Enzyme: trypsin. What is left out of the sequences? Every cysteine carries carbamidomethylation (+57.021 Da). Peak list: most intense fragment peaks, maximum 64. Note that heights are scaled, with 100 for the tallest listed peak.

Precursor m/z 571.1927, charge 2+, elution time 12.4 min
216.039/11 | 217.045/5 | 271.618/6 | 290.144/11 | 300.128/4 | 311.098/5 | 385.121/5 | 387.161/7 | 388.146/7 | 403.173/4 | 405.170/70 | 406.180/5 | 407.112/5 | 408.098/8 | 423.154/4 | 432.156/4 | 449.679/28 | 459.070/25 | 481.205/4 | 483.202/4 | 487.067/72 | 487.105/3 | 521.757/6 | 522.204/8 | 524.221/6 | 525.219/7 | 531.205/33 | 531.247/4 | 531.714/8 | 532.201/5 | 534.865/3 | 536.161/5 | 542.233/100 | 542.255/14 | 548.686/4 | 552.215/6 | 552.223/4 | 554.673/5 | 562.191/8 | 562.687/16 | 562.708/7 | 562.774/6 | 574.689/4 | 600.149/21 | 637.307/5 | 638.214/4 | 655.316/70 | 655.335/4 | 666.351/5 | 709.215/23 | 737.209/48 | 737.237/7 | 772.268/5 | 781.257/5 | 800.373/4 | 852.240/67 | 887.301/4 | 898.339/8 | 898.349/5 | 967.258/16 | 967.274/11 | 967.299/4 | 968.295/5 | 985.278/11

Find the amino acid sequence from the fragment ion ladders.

Given a precursor m/z of 571.1927 and a charge of 2+, the neutral mass equals 1140.371 Da.

y series, C-terminal residue first, counted from water plus a proton (19.018):
y2 290.144: +271.126 = tentatively D + R, order unknown
y3 405.170: +115.026 = D
y4 542.233: +137.063 = H
y5 655.316: +113.083 = L/I
y6 898.349: +243.033 = Y(+79.97)
What remains between the final y ion and the whole peptide (MH+)? 243.03 = Y(+79.97)

With a proton (1.007) as the starting point, the b ladder from the N-terminus reads:
b(n) 487.067: +486.060 = residues left unassigned
b(n) 600.149: +113.082 = L/I
b(n) 737.209: +137.060 = H
b(n) 852.240: +115.031 = D
b(n) 967.258: +115.018 = D
Subtracting water and the last b ion from MH+: 156.11 = R

Peptide matched to the spectrum: Y[Phospho]Y[Phospho]LHDDR, computed mass 1140.368 Da. The steps do not tell L from I, so the letters chosen there are not shown by the ladders.

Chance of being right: 0.99
Ion assignments: [(216.039, "a(1)"), (271.618, "y(4) 2+"), (290.144, "y(2)"), (387.161, "y(3)-H2O"), (388.146, "y(3)-NH3"), (405.170, "y(3)"), (449.679, "y(6) 2+"), (459.070, "a(2)"), (481.205, "internal LHDD"), (487.067, "b(2)"), (522.204, "parent-H3PO4 2+"), (524.221, "y(4)-H2O"), (542.233, "y(4)"), (562.191, "parent-H2O 2+"), (562.687, "parent-NH3 2+"), (600.149, "b(3)"), (637.307, "y(5)-H2O"), (655.316, "y(5)"), (709.215, "a(4)"), (737.209, "b(4)"), (852.240, "b(5)"), (898.349, "y(6)"), (967.258, "b(6)")]